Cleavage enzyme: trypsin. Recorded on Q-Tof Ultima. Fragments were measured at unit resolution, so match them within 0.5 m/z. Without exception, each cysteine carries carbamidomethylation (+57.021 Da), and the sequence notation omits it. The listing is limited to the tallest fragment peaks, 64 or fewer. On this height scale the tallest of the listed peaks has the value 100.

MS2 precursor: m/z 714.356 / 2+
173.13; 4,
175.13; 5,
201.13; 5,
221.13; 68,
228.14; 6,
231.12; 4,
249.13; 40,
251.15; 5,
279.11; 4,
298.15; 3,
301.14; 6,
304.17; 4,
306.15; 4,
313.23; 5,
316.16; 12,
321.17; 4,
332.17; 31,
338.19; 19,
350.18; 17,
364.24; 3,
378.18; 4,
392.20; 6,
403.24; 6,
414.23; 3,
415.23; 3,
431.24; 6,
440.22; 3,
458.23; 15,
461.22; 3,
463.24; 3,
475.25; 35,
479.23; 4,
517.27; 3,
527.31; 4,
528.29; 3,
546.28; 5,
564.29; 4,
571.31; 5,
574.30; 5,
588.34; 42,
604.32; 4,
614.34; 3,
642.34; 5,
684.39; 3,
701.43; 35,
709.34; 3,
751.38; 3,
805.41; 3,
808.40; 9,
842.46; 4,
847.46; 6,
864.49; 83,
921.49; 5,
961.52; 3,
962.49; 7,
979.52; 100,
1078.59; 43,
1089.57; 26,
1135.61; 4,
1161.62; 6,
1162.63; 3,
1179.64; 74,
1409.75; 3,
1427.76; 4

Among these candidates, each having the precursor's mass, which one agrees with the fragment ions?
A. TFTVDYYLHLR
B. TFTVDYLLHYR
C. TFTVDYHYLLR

Option B. Matched b and y ions by option: 9 for A, 13 for B and 9 for C.

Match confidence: 99%
Ion assignments: 175.13 -> y1 | 338.19 -> y2 | 475.25 -> y3 | 588.34 -> y4 | 701.43 -> y5 | 864.49 -> y6 | 979.52 -> y7 | 1078.59 -> y8 | 1179.64 -> y9 | 249.13 -> b2 | 350.18 -> b3 | 564.29 -> b5 | 321.17 -> y2-NH3 | 458.23 -> y3-NH3 | 571.31 -> y4-NH3 | 684.39 -> y5-NH3 | 847.46 -> y6-NH3 | 961.52 -> y7-H2O | 962.49 -> y7-NH3 | 1161.62 -> y9-H2O | 231.12 -> b2-H2O | 332.17 -> b3-H2O | 431.24 -> b4-H2O | 546.28 -> b5-H2O | 709.34 -> b6-H2O | 221.13 -> a2